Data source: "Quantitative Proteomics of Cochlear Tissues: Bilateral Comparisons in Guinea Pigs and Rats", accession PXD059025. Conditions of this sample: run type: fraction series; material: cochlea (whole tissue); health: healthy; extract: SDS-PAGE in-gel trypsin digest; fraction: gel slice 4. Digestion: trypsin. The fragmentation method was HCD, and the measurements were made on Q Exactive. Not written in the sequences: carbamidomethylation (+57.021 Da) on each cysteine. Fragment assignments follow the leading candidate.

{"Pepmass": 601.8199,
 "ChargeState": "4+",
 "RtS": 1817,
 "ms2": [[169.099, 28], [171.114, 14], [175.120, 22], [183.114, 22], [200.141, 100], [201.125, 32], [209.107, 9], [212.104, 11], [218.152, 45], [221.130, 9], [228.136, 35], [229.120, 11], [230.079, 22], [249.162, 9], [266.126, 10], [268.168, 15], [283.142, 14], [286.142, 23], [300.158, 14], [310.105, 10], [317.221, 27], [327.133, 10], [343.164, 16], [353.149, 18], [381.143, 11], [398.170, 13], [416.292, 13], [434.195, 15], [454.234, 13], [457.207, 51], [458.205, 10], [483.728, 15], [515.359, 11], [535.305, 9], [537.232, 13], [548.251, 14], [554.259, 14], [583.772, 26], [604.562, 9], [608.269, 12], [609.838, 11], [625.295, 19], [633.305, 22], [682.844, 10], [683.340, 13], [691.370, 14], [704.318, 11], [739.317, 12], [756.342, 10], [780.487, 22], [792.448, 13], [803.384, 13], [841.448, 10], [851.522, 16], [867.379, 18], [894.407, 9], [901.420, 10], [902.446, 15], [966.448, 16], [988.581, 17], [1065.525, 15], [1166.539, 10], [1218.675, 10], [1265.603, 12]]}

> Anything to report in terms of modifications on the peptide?
No, none to report.

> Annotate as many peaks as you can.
{"218.152": "y2 +AK", "317.221": "y3 +V", "416.292": "y4 +V", "515.359": "y5 +V", "851.522": "y8 +AHQ", "988.581": "y9 +H", "1218.675": "y11 +TE", "609.838": "y11^2", "691.370": "y12^2 +Y", "228.136": "b2 +NI", "343.164": "b3 +D", "457.207": "b4 +N", "554.259": "b5 +P", "625.295": "b6 +A", "201.125": "y2-NH3", "537.232": "b5-NH3", "608.269": "b6-NH3", "200.141": "a2", "169.099": "int PA", "171.114": "int AV", "212.104": "int NP", "229.120": "int ID", "230.079": "int DN", "266.126": "int HQ", "268.168": "int PAV", "283.142": "int NPA", "286.142": "int VAD", "300.158": "int ADI", "327.133": "int DNP", "398.170": "int DNPA", "454.234": "int PAVAD"}

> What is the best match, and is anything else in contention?
NIDNPAVADIYTEHAHQVVVAK
How sure: 99%
Competing matches: none found

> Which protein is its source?
WD repeat-containing protein 1 (Wdr1, Q5RKI0, Rattus norvegicus), residues 44 to 65 (shared; other genes: 2).

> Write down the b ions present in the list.
b2, b3, b4, b5 and b6.

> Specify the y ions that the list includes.
y2, y3, y4, y5, y8, y9, y11 and y12.

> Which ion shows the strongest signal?
At m/z 200.141: a2, corresponding to the first 2 residues (NI), charge 1+, minus CO.